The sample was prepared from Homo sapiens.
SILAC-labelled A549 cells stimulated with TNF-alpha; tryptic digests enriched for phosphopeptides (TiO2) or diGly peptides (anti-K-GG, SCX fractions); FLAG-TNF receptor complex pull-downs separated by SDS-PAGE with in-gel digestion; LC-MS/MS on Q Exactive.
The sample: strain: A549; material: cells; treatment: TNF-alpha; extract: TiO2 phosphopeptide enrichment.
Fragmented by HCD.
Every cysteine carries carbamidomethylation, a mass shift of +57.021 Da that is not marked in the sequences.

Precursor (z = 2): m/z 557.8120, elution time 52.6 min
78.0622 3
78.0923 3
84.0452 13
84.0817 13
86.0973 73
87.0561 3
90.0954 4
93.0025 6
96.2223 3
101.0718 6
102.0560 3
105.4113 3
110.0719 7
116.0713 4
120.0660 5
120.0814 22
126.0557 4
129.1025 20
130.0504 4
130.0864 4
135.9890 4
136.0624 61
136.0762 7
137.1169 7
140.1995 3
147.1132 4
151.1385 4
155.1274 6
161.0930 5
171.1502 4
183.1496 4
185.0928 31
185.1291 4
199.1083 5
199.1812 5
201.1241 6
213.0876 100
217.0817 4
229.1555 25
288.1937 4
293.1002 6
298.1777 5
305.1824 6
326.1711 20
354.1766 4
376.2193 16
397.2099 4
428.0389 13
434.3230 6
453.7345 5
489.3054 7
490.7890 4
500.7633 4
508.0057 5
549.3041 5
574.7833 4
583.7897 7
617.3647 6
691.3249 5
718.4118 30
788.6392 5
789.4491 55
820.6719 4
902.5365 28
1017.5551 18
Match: PDIATQLAGTK (confident, 99%)
Modifications: none | Molecular formula: C48H83N13O17 | Intensity explained: 61% | Bonds covered: 9 of 10 | Protein match: Glutathione synthetase (GSS, P48637) | Protein positions: 295-305 | Measured neutral mass: 1113.609 Da
Annotation: 84.05 = Q-NH3 immonium, 84.08 = K-NH3 immonium, 86.10 = L/I immonium, 101.07 = Q immonium, 129.10 = y1-H2O, 130.09 = y1-NH3, 147.11 = y1, 185.09 = a2, 185.13 = int. IA, 213.09 = b2, 298.18 = a3, 305.18 = y3, 326.17 = b3, 376.22 = y4, 397.21 = b4, 489.31 = y5, 617.36 = y6, 718.41 = y7, 789.45 = y8, 902.54 = y9, 1017.56 = y10